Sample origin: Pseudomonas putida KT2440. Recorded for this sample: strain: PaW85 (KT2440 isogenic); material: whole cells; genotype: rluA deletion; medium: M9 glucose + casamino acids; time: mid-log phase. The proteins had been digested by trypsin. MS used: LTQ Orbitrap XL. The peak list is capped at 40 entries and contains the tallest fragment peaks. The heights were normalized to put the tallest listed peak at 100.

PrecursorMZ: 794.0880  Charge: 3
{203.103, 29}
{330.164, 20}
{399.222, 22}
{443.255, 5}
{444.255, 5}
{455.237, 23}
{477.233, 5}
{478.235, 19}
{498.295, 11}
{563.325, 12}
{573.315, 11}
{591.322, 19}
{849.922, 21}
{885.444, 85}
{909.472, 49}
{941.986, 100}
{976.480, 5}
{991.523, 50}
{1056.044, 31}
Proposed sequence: LGVEVIAVDRYANAPAMQVAHR (confidence 90%)
Elemental formula: C104H170N32O30S
Theoretical neutral mass: 2379.2481 Da
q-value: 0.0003
Taxon: Pseudomonas putida
Precursor neutral mass: 2379.242 Da
Ion assignments:
399.222 b4
455.237 y8++
498.295 b5
849.922 y15++
885.444 y16++
909.472 y8
941.986 y17++
991.523 y18++
1056.044 y19++